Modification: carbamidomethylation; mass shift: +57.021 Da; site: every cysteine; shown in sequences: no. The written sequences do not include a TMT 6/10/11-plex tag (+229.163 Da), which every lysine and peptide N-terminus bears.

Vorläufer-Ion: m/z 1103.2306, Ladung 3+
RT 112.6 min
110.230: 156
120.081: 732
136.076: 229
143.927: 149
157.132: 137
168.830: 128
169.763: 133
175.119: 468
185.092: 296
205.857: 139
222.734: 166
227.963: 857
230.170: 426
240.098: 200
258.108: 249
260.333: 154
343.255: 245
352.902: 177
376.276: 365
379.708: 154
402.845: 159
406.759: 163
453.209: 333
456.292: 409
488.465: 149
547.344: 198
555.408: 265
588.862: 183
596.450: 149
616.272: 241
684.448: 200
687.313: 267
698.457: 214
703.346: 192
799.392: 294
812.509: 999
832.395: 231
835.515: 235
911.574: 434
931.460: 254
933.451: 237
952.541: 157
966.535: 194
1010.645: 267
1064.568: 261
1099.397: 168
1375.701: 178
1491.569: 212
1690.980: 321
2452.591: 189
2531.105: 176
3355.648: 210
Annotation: b5 812.509, imm F 120.081, y1 175.119, b6 911.574, cleaved tag 230.170, y3 453.209, b7 1010.645, y5 687.313, b3 555.408, b1 343.255, y4 616.272, y7 933.451, imm Y 136.076, b4 684.448
Plausible peptides:
#1 LVLEQVVTTIASVADTCESEFVAYYDR, probability 90%
Elemental formula: C144[13C]4H232N33[15N]O49S
Theoretical neutral mass: 3306.6533 Da
Share of listed intensity explained: 39%
Bonds covered: 11 of 26
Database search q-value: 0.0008
Neutral mass: 3306.670 Da

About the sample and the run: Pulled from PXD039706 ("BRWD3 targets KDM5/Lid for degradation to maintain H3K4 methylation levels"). The sample was prepared from Drosophila melanogaster. Sample details: material: embryos; time: 18-24 h after egg laying; extract: anti-HA immunoprecipitation; mixed conditions: BRWD3-HA IP and Oregon-R control IP, 3 replicates each. Proteins were proteolysed with trypsin. Instrument and fragmentation method: Orbitrap Fusion, HCD.